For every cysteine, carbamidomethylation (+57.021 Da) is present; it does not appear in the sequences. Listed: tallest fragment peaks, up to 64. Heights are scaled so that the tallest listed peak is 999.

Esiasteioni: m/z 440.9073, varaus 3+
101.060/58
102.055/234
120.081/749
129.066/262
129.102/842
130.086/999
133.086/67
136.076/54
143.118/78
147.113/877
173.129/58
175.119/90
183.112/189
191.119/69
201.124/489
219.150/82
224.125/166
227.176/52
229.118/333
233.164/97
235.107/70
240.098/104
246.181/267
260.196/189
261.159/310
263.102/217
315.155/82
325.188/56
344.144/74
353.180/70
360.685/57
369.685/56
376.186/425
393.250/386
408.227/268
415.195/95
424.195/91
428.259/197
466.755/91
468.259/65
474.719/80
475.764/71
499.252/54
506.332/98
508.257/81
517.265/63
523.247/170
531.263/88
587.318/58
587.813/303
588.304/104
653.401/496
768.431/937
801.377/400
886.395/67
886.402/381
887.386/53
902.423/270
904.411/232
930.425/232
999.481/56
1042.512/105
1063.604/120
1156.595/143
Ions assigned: 102.055 = a1 | 129.102 = y1-H2O | 130.086 = y1-NH3 | 147.113 = y1 | 240.098 = b2-H2O | 260.196 = y2 | 353.180 = b3-H2O | 360.685 = y6-H2O(2+) | 369.685 = y6(2+) | 466.755 = y8-H2O(2+) | 475.764 = y8(2+) | 930.425 = b8-H2O | 1063.604 = y9 | 1156.595 = b10-H2O
ID: EQILVPETLLK plus a calcium ion in place of two protons (+37.947 Da), site not determined
Estimated probability: 90%
Close rivals: none

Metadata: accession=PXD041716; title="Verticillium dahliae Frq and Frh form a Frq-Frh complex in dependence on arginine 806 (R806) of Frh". Biological source: Verticillium dahliae JR2. Sample details: strain: JR2; material: mycelium; medium: simulated xylem medium; time: 2 days; extract: GFP pull-down eluate. The sample was digested using trypsin. Acquisition instrument: Q Exactive HF. Charge deconvolution was applied to those fragments whose charge was readable.